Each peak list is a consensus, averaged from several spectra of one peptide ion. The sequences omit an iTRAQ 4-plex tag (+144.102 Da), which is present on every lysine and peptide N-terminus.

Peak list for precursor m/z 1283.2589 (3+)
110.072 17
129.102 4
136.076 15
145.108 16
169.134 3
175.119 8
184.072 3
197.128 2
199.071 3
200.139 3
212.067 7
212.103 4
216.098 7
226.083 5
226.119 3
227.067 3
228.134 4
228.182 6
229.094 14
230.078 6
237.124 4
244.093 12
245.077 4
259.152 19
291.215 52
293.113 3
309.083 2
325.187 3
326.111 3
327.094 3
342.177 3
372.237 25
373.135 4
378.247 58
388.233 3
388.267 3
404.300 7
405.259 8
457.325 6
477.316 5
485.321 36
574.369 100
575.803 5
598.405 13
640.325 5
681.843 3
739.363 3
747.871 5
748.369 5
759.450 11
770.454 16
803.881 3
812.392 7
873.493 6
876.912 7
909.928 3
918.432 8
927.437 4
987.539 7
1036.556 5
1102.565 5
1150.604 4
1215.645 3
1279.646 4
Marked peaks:
| m/z | ion |
|---|---|
| 291.215 | y1+ +K |
| 378.247 | y2+ +S |
| 477.316 | y3+ +V |
| 574.369 | y4+ +P |
| 759.450 | y6+ +GQ |
| 873.493 | y7+ +N |
| 987.539 | y8+ +N |
| 1102.565 | y9+ +D |
| 1215.645 | y10+ +L |
| 259.152 | b1+ +N |
| 372.237 | b2+ +I |
| 485.321 | b3+ +L |
| 598.405 | b4+ +I |
| 770.454 | b6+ +GD |
| 1036.556 | b8+ +HE |
| 1150.604 | b9+ +N |
| 575.803 | b9++ |
| 1279.646 | b10+ +E |
| 640.325 | b10++ |
| 747.871 | b12++ +TN |
| 812.392 | b13++ +E |
| 876.912 | b14++ +E |
| 927.437 | b15++ +T |
| 681.843 | b11-H2O++ |
| 739.363 | b12-NH3++ |
| 803.881 | b13-NH3++ |
| 918.432 | b15-H2O++ |
| 457.325 | a3+ |
| 169.134 | internal PV-CO |
| 197.128 | internal PV |
| 216.098 | internal TN |
| 226.083 | internal EN-H2O |
| 226.119 | internal QP |
| 227.067 | internal ED-H2O |
| 229.094 | internal NN |
| 230.078 | internal DN |
| 244.093 | internal EN |
| 245.077 | internal ED |
| 293.113 | internal YE |
| 325.187 | internal QPV |
| 373.135 | internal ENE |
| 110.072 | imm H |
| 136.076 | imm Y |
| 145.108 | cleaved tag |
| 748.369 | b12++ isotope |
Ranked matches: {"NILIGDHENETNEETYEDENELDNNGQPVSK": "confident, 99%"}
Modified residues: only the fixed ones
Molecular formula: C154[13C]6H247N43[15N]2O65
Calculated mass: 3846.7548 Da
Explained intensity: 87%
Cleavages seen: 21 of 30
Residues the ladder does not order: G5-D6, H7-E8, T11-N12, Y16-E21, G26-Q27

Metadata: Biological source: Plasmodium falciparum. These are HCD spectra.